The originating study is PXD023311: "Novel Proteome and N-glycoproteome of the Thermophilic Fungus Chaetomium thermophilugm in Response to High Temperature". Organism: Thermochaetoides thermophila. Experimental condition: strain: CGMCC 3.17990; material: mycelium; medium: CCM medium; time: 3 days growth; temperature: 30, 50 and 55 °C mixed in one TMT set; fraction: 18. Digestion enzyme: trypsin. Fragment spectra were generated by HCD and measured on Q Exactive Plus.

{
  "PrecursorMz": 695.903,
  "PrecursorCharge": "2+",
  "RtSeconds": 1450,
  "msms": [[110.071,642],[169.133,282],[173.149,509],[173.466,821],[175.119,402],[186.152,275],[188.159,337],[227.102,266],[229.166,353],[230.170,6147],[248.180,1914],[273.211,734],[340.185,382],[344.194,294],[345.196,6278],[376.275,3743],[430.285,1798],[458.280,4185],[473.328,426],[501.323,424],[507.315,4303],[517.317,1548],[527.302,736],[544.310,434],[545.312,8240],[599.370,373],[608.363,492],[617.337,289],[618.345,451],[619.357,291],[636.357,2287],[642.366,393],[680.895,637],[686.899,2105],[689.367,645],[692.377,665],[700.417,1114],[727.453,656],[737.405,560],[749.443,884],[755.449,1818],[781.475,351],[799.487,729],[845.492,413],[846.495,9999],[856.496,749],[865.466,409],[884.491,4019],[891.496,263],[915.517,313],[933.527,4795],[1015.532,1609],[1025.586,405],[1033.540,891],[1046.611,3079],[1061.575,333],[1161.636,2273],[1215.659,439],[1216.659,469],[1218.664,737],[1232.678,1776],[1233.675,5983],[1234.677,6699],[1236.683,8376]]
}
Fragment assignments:
mz,ion
376.275,y1
507.315,y2
636.357,y3
749.443,y4
846.495,y5
933.527,y6
1046.611,y7
345.196,b1
458.280,b2
545.312,b3
642.366,b4
755.449,b5
884.491,b6
1015.532,b7
618.345,y3-H2O
915.517,y6-H2O
527.302,b3-H2O
430.285,a2
517.317,a3
727.453,a5
856.496,a6
686.899,p-H2O^2+
340.185,int. PLE
230.170,intact tag
Best hit: (tmt)-DLSPLEMK(tmt)
Estimated confidence: confident, 99%
Lower-ranked matches: -
Modified residues: a TMT 6/10/11-plex tag on the N-terminus and a TMT 6/10/11-plex tag on K8
Chemical formula: C56[13C]8H109N11[15N]2O18S
Calculated mass: 1389.7943 Da
Matched intensity: 62%
Bond coverage: 7 of 7
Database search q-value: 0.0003
Protein's organism: Chaetomium thermophilum
Order not shown by the fragments: none